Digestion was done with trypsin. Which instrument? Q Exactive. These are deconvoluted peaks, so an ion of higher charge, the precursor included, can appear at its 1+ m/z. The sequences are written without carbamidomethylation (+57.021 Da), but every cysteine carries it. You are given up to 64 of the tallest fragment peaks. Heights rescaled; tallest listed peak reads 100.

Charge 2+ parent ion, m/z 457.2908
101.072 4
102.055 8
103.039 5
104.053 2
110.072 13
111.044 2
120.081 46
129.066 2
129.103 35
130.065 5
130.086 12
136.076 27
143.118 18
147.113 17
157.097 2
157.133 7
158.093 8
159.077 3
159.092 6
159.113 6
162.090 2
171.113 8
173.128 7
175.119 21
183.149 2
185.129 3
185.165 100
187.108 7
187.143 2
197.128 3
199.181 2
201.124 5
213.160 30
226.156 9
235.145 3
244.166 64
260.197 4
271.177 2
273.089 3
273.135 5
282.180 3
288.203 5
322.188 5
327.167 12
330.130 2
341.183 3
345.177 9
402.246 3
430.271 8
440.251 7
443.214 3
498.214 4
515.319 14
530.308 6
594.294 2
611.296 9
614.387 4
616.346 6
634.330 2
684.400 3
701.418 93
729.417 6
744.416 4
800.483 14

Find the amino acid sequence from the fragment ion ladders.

With m/z 457.2908 and charge 2+, the precursor has a neutral mass of 912.567 Da.

Reading the y ions from the C-terminus, with water plus a proton (19.018) as the start:
y1 147.113: +128.095 = K
y2 244.166: +97.053 = P
y? 515.319: +271.153 = a gap, left open
y? 614.387: +99.068 = V
y? 701.418: +87.031 = S
y? 800.483: +99.065 = V
Remaining mass between the last y ion and MH+: 113.09 = L/I

Combined: LVSV(271.153 Da)PK. These steps give only the mass of each gap. Each L may be isoleucine.

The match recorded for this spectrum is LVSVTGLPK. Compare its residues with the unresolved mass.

Gap 271.153 -> TGL (271.153)
Peptide mass: 912.564 Da (calculated).

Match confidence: almost certain, 99%
Explained peaks: 147.11 (y1) | 244.17 (y2) | 515.32 (y5) | 614.39 (y6) | 701.42 (y7) | 800.48 (y8) | 213.16 (b2) | 129.10 (y1-H2O) | 130.09 (y1-NH3) | 226.16 (y2-H2O) | 282.18 (b3-H2O) | 185.17 (a2) | 143.12 (internal GL-CO) | 159.08 (internal TG) | 159.11 (internal VS-CO) | 171.11 (internal GL) | 173.13 (internal VT-CO) | 187.11 (internal VS) | 201.12 (internal VT) | 345.18 (internal SVTG)